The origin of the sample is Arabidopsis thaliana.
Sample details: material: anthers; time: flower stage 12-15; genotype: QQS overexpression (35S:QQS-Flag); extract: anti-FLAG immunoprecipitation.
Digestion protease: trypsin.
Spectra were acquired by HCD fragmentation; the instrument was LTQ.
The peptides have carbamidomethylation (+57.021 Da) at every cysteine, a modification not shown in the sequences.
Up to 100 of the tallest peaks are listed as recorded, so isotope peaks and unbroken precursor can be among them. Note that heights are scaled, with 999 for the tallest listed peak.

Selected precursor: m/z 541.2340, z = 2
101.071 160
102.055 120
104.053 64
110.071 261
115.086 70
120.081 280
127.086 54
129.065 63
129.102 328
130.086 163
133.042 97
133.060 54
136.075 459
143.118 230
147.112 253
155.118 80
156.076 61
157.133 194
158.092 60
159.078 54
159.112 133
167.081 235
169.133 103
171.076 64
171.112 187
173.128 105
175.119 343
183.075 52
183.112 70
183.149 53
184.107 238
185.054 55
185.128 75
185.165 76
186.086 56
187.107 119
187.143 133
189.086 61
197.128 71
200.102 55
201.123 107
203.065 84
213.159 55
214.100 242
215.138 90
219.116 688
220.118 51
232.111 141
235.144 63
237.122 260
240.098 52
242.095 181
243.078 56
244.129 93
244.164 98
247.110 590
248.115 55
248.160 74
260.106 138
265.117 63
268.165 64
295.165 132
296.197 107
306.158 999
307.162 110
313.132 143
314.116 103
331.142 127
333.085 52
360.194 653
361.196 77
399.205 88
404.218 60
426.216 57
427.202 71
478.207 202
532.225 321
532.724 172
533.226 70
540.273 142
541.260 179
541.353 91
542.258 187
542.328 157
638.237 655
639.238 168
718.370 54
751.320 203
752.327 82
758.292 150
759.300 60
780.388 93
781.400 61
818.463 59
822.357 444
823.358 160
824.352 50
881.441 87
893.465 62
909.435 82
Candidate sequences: {"QMAICGDMR": 0.99}
Error: +1.8 ppm
Explained intensity: 36%
What each peak is:
- 101.071: a1
- 104.053: imm M
- 133.042: imm C(cam)
- 158.092: y1-NH3
- 175.119: y1
- 232.111: a2
- 242.095: b2-H2O
- 243.078: b2-NH3
- 260.106: b2
- 306.158: y2
- 307.162: y2 M+1
- 313.132: b3-H2O
- 314.116: b3-NH3
- 331.142: b3
- 333.085: int CGD
- 426.216: b4-H2O
- 427.202: b4-NH3
- 478.207: y4
- 532.225: p-H2O++
- 532.724: p-H2O++ M+1
- 533.226: p-H2O++ M+2
- 638.237: y5
- 639.238: y5 M+1
- 751.320: y6
- 752.327: y6 M+1
- 758.292: b7-H2O
- 759.300: b7-H2O M+1
- 822.357: y7
- 823.358: y7 M+1